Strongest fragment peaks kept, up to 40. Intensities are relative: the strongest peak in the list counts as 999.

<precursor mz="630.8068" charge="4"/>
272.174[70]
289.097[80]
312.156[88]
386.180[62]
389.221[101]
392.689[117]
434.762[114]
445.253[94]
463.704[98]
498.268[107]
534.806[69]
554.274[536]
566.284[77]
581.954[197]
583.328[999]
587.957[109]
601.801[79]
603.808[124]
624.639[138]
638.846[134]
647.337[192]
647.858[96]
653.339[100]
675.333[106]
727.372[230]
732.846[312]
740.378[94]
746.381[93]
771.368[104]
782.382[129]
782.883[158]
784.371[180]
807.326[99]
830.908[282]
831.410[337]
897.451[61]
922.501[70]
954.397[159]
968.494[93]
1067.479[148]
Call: EDYRNEFLC[+57.0215]QPAEVPFRPPR
Estimated confidence: 90%
PTMs: carbamidomethylation on C9; Chemical formula: C112H166N32O33S; Error: -1.4 ppm; Explained intensity: 33%; Protein's organism: Myxococcus xanthus
Annotated peaks: y2+ 272.174, y7++ 434.762, y9++ 534.806, y10++ 583.328, y10+++ 389.221, y12++ 727.372, b6+ 807.326, b7+ 954.397, b8+ 1067.479, y11-NH3++ 638.846
Another precursor seems to contribute: GATPVDFAYAIHSDVGNR, charge 3, m/z 630.64; its peaks: y4+ 445.253, y7+ 784.371, y8+ 897.451, y9+ 968.494

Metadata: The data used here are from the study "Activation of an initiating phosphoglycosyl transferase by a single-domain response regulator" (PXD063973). The sample was taken from Myxococcus xanthus DK 1622. Conditions of this sample: strain: DK1622 background; material: cells. Proteins were digested with trypsin. Instrument = Orbitrap Exploris 480; fragmentation = HCD.